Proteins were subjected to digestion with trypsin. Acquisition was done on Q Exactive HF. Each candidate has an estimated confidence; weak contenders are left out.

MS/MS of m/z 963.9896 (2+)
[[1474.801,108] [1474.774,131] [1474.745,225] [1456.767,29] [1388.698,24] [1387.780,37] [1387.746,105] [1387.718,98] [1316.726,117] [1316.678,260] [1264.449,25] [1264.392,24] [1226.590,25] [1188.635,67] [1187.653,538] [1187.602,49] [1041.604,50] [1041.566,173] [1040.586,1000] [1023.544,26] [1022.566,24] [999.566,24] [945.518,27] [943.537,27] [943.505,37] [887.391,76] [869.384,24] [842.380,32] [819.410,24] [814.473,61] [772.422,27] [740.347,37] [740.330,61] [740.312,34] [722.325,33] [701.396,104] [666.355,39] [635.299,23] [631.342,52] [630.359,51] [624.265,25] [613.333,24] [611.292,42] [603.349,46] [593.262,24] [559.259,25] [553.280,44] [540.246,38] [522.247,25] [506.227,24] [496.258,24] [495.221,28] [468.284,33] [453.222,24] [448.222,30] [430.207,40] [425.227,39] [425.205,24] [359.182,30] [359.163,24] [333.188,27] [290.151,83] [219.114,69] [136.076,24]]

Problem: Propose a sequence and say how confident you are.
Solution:
#1 FAAYSAEFPELANELVR | high

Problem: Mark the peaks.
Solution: imm Y at 136.076, b2+ at 219.114, b3+ at 290.151, b5+ at 540.246, b6-H2O+ at 593.262, b6+ at 611.292, y5-NH3+ at 613.333, y5+ at 630.359, y6+ at 701.396, b7-H2O+ at 722.325, b7+ at 740.330, y7+ at 814.473, y14++ at 819.410, b8-H2O+ at 869.384, b8+ at 887.391, y8+ at 943.505, y9-H2O+ at 1022.566, y9-NH3+ at 1023.544, y9+ at 1040.586, y10+ at 1187.653, b11+ at 1226.590, y11+ at 1316.678, y12+ at 1387.718, y13-H2O+ at 1456.767, y13+ at 1474.745

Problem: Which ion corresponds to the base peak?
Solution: m/z 1040.586 = y9+; the last 9 residues (PELANELVR), charge 1+.

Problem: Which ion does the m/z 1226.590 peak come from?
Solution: m/z 1226.590 = b11+; the first 11 residues (FAAYSAEFPEL), charge 1+.